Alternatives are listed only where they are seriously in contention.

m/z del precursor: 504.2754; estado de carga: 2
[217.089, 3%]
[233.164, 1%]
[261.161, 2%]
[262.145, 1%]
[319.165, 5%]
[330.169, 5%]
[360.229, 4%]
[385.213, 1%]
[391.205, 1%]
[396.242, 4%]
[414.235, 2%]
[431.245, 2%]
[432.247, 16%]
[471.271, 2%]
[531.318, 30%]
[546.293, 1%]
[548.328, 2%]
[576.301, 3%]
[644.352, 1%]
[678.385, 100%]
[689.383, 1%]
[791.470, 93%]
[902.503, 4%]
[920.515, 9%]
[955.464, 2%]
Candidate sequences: {"SQ(deam)IFVIGDK": "very strong"}
PTMs: deamidation on Q2
Theoretical neutral mass: 1006.5335 Da
Intensity explained: 95%
Backbone bonds with an ion: 7 of 8
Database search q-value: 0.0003
Measured neutral mass: 1006.536 Da
Order taken from the database: D8-K9
Assigned peaks: 261.161 [internal-IF], 262.145 [y2], 319.165 [y3], 330.169 [b3], 360.229 [internal-IFV], 385.213 [internal-VIGD], 396.242 [y7^2], 414.235 [y4-H2O], 432.247 [y4], 531.318 [y5], 576.301 [b5], 678.385 [y6], 689.383 [b6], 791.470 [y7], 902.503 [y8-H2O], 920.515 [y8]

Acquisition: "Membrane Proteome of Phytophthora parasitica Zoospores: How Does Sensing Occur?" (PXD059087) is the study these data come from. The sample was taken from Phytophthora nicotianae. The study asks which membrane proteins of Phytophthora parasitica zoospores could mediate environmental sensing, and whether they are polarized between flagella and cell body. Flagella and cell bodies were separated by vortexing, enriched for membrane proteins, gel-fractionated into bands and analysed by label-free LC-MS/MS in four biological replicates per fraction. Conditions of this sample: material: zoospore flagella membrane fraction; time: zoospore stage; medium: V8 liquid medium, then 2% water agar for 7 days, zoospores released in water; extract: membrane-enriched (Mem-PER), SDS-PAGE gel band in-gel tryptic digest. Protease for the digest: trypsin. Mass spectrometer: timsTOF Pro.